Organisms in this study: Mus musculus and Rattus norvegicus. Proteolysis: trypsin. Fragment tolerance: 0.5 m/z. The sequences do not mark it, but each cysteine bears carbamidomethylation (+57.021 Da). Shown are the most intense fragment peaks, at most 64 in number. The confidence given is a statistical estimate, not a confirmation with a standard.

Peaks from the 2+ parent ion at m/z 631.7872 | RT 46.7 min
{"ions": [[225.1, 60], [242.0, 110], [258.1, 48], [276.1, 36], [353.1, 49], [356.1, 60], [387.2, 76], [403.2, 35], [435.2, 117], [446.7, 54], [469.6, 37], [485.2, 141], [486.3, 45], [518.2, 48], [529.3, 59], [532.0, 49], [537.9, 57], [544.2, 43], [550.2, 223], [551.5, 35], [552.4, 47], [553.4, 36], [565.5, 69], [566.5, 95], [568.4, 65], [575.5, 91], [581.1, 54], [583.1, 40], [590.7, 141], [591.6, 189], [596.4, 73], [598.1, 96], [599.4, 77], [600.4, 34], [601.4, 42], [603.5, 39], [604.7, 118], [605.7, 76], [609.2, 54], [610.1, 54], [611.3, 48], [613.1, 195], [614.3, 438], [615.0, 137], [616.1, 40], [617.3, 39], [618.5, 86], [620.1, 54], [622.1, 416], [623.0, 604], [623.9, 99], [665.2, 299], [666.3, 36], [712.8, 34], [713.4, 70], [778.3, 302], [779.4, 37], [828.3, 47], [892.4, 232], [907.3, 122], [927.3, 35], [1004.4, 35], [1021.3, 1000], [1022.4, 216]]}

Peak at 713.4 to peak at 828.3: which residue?
Observed difference: 114.9. Matching residue: aspartate (D). Residue mass: 115.0.

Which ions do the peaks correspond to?
225.1 b2-NH3, 242.0 b2, 356.1 b3, 435.2 y3, 485.2 b4, 486.3 b4 isotope, 550.2 y4, 575.5 y9++, 623.0 precursor-H2O++, 665.2 y5, 666.3 y5 isotope, 713.4 b6, 778.3 y6, 779.4 y6 isotope, 828.3 b7, 907.3 y7, 1004.4 y8-NH3, 1021.3 y8, 1022.4 y8 isotope

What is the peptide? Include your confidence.
LQNELDDMER
Reliability: 99%

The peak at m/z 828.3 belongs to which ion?
The m/z 828.3 peak is b7, meaning the first 7 residues (LQNELDD), charge 1+.

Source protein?
Coiled-coil domain containing 136 (Ccdc136, D4AAR7, Rattus norvegicus), residues 290 to 299.

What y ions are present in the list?
y3, y4, y5, y6, y7, y8 and y9.